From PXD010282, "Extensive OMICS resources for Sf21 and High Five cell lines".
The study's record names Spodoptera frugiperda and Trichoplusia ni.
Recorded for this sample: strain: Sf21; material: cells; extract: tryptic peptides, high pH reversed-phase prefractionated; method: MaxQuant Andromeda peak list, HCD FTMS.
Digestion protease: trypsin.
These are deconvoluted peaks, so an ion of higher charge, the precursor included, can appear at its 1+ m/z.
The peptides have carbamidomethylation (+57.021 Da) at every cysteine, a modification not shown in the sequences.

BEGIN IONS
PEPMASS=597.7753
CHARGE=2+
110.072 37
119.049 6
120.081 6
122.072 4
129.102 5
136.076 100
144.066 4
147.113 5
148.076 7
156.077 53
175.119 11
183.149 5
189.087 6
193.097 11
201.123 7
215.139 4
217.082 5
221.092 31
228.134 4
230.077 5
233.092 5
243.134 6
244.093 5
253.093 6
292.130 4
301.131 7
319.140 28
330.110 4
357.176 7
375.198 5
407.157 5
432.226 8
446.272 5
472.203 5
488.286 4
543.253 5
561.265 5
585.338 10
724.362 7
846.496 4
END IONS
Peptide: YGADNLEIYH (99%)
Calculated mass: 1193.5353 Da; Error: +0.6 ppm; Share of listed intensity explained: 73%; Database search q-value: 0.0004; Measured neutral mass: 1193.536 Da; Peptide ends: one end was not made by the enzyme; Residues whose order the peaks leave open: Y1-G2, N5-L6
Annotation:
mz,ion
156.077,y1
319.140,y2
432.226,y3
561.265,y4
221.092,b2
292.130,b3
407.157,b4
301.131,y2-H2O
543.253,y4-H2O
193.097,a2
215.139,internal LE-CO
228.134,internal NL
230.077,internal DN
243.134,internal LE
244.093,internal GAD
357.176,internal NLE
472.203,internal DNLE
110.072,H immonium
136.076,Y immonium